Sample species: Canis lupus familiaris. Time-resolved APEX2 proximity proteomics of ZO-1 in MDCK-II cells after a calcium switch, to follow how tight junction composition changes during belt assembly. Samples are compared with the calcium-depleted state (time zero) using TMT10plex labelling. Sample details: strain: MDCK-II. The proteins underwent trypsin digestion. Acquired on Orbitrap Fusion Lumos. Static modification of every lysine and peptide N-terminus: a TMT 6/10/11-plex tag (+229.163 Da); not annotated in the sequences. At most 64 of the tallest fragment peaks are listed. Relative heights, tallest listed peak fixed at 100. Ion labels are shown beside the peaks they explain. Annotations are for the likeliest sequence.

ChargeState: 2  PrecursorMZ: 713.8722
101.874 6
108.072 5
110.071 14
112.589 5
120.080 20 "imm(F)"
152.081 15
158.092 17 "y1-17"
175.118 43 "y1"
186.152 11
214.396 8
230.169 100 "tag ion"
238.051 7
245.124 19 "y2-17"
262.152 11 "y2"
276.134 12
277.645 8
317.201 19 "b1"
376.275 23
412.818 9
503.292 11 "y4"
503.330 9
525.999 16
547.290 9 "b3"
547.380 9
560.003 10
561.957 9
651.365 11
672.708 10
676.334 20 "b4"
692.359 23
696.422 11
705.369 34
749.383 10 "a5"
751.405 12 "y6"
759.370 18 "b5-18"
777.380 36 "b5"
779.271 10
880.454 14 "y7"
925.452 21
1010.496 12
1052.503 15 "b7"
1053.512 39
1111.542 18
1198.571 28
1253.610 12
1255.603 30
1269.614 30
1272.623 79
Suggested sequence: STEETFQLSR
Estimated confidence: 99%
Could also be: none
Modifications: only the fixed ones | Calculated mass: 1425.7303 Da | Explained intensity: 41% | From protein: Syntaxin binding protein 3 (PRPF38B, A0A8C0MSA4) | Organism: Canis lupus | Precursor neutral mass: 1425.730 Da | Order not shown by the fragments: T2-E3